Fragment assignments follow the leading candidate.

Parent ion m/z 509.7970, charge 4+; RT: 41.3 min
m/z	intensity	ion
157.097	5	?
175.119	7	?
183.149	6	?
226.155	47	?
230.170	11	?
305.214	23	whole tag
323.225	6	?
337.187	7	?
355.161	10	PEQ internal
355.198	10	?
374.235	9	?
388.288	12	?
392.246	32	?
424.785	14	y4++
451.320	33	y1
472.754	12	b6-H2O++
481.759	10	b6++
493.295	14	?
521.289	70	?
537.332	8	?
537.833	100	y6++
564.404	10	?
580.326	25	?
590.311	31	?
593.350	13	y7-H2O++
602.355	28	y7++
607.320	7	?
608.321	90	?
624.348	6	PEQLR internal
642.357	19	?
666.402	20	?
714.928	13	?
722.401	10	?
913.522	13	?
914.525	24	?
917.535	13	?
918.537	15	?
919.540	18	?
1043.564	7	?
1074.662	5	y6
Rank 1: SESPK[+304.2071]EPEQLRK[+304.2071]
Confidence in the match: 80%
Could also be: nothing close

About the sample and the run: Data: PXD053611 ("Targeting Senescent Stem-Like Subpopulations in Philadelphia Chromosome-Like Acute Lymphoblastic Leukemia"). Taxon: Mus musculus. The sample: run type: fraction series; material: leukemia cells from xenograft; health: CRLF2-rearranged Ph-like B-cell acute lymphoblastic leukemia; treatment: ruxolitinib in vivo; extract: TiO2 phosphopeptide enrichment; mixed channels: ruxolitinib 0, 3, 7, 28, 56 days in two xenograft models; fraction: 18. Proteins were proteolysed with trypsin. Instrument: Q Exactive HF (fragmentation by HCD).